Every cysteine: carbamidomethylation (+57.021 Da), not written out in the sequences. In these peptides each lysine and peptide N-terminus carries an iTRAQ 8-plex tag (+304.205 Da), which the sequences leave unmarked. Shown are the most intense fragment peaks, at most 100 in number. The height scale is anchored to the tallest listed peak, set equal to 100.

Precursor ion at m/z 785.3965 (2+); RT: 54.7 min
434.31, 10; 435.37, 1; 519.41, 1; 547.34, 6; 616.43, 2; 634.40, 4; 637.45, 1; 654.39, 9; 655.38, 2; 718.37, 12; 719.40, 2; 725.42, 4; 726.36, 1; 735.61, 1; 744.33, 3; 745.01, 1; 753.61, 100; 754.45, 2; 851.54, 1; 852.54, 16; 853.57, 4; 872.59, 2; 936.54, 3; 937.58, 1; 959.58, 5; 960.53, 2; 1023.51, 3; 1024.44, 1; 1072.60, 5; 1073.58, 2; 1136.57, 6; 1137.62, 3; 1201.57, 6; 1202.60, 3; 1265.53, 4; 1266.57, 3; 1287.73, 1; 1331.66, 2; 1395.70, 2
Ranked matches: {"ELSFAPPM[+15.9949]SDR": "99%"}
Modifications: oxidation on M8
Matched intensity: 75%
Backbone bonds with an ion: 5 of 10
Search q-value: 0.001
Precursor neutral mass: 1568.778 Da
Order not fixed by the main ion series: F4-A5, P6-D10
Assigned peaks: 434.31 b1, 435.37 b1 13C, 519.41 a2, 547.34 b2, 616.43 b3-H2O, 634.40 b3, 718.37 y6, 719.40 y6 13C, 753.61 a4, 852.54 b5, 853.57 b5 13C, 936.54 y8, 937.58 y8 13C, 1023.51 y9, 1024.44 y9 13C, 1136.57 y10, 1137.62 y10 13C, 1395.70 b10

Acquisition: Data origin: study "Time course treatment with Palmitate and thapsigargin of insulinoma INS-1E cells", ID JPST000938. Source species: Rattus rattus. Sample conditions: material: INS-1E insulinoma cells; strain: INS-1E. Digestion protease: trypsin. The instrument was LTQ Orbitrap Velos, and the fragmentation method was CID. Fragment m/z values are accurate only to about 0.5.